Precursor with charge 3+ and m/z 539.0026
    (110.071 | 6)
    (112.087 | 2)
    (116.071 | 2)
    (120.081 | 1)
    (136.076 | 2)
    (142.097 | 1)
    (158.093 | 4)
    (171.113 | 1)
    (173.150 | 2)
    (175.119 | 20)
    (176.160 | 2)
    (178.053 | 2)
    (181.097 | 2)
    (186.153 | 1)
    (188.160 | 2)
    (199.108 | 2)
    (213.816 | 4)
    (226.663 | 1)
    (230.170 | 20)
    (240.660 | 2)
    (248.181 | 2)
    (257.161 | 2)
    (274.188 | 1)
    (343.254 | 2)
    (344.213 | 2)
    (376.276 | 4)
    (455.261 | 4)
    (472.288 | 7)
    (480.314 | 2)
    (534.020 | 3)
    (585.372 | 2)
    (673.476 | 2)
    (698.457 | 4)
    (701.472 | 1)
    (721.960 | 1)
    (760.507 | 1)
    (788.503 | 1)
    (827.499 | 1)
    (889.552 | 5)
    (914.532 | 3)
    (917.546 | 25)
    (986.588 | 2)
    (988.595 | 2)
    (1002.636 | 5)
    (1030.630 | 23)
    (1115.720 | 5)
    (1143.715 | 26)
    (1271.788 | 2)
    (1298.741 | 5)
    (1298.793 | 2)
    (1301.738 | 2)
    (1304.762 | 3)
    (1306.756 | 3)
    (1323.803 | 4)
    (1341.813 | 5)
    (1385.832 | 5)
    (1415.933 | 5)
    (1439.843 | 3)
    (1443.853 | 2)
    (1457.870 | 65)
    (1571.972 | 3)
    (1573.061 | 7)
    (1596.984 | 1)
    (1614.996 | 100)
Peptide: (tmt)-NK(tmt)SELLPTVR
Reliability: near certain, 99%
Lower-ranked matches: n/a
PTMs: a TMT 6/10/11-plex tag on the N-terminus and a TMT 6/10/11-plex tag on K2 | Molecular formula: C66[13C]8H129N17[15N]2O20 | Monoisotopic mass: 1613.9870 Da | Error: -0.7 ppm | Intensity explained: 64% | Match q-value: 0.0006 | Taxon: Homo sapiens | Stretches of unproven order: P7-T8
Fragment assignments:
112.087: immonium R-NH3
158.093: y1-NH3
175.119: y1
230.170: cleaved tag
257.161: y2-NH3
274.188: y2
344.213: b1
455.261: y4-NH3
472.288: y4
585.372: y5
673.476: a2
698.457: y6
701.472: b2
760.507: a3
788.503: b3
827.499: y7
889.552: a4
914.532: y8
917.546: b4
1002.636: a5
1030.630: b5
1115.720: a6
1143.715: b6
1271.788: y9
1323.803: b8-H2O
1341.813: b8
1614.996: precursor

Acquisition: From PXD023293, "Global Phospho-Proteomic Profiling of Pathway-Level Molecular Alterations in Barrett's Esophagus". Species sampled: Homo sapiens. Experimental condition: material: esophageal biopsy; multiplexed: Barrett's esophagus, paired adjacent normal and non-Barrett's control biopsies. Protease for the digest: trypsin. Source instrument: Q Exactive HF-X. Peaks come from MaxQuant's processed lists, in which most multiply charged fragments are given as 1+.